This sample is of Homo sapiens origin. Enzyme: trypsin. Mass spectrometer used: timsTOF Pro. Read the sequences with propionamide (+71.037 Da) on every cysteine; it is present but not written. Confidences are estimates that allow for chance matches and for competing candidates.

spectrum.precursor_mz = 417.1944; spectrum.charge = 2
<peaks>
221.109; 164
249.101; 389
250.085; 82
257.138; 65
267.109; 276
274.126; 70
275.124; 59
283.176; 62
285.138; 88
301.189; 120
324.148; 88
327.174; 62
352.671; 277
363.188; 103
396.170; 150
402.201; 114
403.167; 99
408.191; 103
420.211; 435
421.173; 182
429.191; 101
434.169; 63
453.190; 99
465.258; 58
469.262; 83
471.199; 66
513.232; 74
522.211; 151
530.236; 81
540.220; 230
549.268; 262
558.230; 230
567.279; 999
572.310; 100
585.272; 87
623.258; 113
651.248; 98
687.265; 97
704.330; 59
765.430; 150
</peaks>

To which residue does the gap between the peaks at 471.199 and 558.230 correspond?
Subtraction gives 87.031, which matches the residue mass of serine (S) (87.032).

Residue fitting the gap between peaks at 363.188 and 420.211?
The gap comes to 57.023. The residue that fits is glycine (G), residue mass 57.021.

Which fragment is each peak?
{"363.19": "y3+", "420.21": "y4+", "567.28": "y5+", "704.33": "y6+", "352.67": "y6++", "267.11": "b2+", "471.20": "b4+", "558.23": "b5+", "687.27": "b6+", "402.20": "y4-H2O+", "549.27": "y5-H2O+", "249.10": "b2-H2O+", "396.17": "b3-H2O+", "453.19": "b4-H2O+", "540.22": "b5-H2O+", "530.24": "a5+", "408.19": "precursor-H2O++", "421.17": "internal-FGSE", "429.19": "internal-HFGS"}

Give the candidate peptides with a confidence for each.
#1 EHFGSEK [99%]

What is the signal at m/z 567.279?
m/z 567.279 represents y5+, namely the last 5 residues (FGSEK), charge 1+.

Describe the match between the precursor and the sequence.
The expected m/z is 417.1930, making the error +3.3 ppm.